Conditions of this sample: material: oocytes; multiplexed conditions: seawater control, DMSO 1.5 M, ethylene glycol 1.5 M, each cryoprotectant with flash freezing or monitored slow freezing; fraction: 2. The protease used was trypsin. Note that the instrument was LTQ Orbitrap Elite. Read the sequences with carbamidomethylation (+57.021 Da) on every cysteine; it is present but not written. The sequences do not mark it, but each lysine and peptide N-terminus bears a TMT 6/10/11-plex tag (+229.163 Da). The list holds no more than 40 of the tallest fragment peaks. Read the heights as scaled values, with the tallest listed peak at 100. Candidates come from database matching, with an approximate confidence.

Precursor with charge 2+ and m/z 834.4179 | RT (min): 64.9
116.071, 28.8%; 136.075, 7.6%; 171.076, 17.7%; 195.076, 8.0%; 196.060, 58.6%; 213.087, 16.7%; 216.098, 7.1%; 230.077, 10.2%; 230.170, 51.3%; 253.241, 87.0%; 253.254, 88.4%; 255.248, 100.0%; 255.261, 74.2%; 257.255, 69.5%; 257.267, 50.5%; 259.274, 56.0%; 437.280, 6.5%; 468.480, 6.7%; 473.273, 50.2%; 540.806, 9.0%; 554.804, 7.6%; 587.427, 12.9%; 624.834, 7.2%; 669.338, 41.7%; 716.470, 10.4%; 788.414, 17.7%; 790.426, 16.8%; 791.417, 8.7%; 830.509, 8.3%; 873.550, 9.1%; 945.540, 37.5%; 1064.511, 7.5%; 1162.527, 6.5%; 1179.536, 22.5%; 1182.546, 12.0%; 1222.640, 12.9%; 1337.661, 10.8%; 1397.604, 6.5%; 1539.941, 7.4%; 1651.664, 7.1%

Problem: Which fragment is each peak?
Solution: 116.071 y1; 136.075 immonium Y; 213.087 y2-NH3; 230.170 whole tag; 554.804 b5++; 587.427 b1; 669.338 b7++; 716.470 b2; 830.509 b3; 945.540 b4; 1222.640 b6; 1337.661 b7

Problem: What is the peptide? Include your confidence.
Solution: KENDYNDTNP
Estimated confidence: near certain, 99%

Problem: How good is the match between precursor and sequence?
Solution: Theory gives m/z 834.4175; the error is then +0.5 ppm.

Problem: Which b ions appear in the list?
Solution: b1, b2, b3, b4, b5, b6 and b7.

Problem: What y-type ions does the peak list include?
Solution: y1.